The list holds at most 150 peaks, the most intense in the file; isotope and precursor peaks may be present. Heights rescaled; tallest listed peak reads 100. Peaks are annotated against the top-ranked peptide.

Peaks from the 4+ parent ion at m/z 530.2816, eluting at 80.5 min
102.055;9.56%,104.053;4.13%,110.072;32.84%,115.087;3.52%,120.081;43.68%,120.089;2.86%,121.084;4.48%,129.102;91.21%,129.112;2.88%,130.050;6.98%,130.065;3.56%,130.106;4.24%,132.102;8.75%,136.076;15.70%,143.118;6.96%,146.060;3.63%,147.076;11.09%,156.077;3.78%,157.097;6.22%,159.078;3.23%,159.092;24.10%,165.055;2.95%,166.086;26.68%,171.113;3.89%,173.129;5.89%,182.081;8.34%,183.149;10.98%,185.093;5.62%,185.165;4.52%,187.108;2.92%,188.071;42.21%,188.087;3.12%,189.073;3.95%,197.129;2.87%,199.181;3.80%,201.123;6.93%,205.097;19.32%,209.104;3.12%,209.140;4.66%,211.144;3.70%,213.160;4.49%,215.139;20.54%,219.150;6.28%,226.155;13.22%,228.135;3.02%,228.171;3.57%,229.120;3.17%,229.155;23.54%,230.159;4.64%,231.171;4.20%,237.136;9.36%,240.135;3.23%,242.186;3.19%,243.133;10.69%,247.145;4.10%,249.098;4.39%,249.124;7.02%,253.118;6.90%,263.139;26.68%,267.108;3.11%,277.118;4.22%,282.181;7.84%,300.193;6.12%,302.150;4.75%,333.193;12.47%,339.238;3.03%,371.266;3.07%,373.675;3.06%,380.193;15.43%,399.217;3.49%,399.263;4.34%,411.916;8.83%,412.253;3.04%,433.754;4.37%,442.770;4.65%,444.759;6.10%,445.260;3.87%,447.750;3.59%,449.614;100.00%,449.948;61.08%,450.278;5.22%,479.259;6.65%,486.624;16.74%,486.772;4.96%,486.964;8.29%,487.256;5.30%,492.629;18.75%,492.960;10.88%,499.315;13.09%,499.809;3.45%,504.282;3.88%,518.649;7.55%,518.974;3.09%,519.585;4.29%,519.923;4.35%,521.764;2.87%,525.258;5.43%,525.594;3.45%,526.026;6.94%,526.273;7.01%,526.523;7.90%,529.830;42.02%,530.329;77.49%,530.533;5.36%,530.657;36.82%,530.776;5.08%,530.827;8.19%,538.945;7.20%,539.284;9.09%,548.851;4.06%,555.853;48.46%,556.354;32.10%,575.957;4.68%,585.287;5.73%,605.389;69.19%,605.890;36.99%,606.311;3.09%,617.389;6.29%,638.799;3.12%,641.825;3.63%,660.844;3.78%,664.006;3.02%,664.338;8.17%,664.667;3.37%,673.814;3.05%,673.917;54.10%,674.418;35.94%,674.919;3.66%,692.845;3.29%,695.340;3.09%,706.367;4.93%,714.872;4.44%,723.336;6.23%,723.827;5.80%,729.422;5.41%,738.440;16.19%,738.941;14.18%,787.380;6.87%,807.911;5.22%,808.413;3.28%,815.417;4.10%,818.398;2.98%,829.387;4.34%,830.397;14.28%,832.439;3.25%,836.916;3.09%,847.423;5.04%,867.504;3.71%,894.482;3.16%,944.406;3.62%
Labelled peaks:
102.055 → imm(E)
110.072 → imm(H)
120.081 → imm(F)
121.084 → imm(F) 13C
136.076 → imm(Y)
159.092 → imm(W)
205.097 → y1+
211.144 → b2-NH3+
228.171 → b2+
333.193 → y2+
399.217 → y6++
487.256 → b4-NH3+
504.282 → b4+
525.258 → b13+++
525.594 → b13+++ 13C
526.026 → precursor-NH3++++
526.273 → precursor-NH3++++ 13C
526.523 → precursor-NH3++++ 13C2
538.945 → y13+++
539.284 → y13+++ 13C
638.799 → y10++
664.006 → y16+++
695.340 → y11++
729.422 → b6+
787.380 → b13++
807.911 → y13++
808.413 → y13++ 13C
836.916 → b14++
Sequence: KVFEPKLNYSDHDVIKW (90%)
Modifications: none; Chemical formula: C100H148N24O27; Mass error: +1.3 ppm; Explained intensity: 16%; Cleavages seen: 10 of 16; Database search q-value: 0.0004; Protein: AP-2 complex subunit mu (AP2M1, Q96CW1); Organism: Homo sapiens; Measured neutral mass: 2117.097 Da; Order taken from the database: F3-E4, P5-K6, N8-D11, H12-D13

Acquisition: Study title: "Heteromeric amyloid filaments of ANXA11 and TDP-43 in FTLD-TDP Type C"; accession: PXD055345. In terms of species, the sample is from Homo sapiens. Sample conditions: material: prefrontal cortex, sarkosyl-insoluble filament extract; clinical group: FTLD-TDP type C; extract: sarkosyl-insoluble, chymotrypsin digest; fraction: 3. Digestion protease: chymotrypsin. Instrument = Q Exactive Plus; fragmentation = HCD.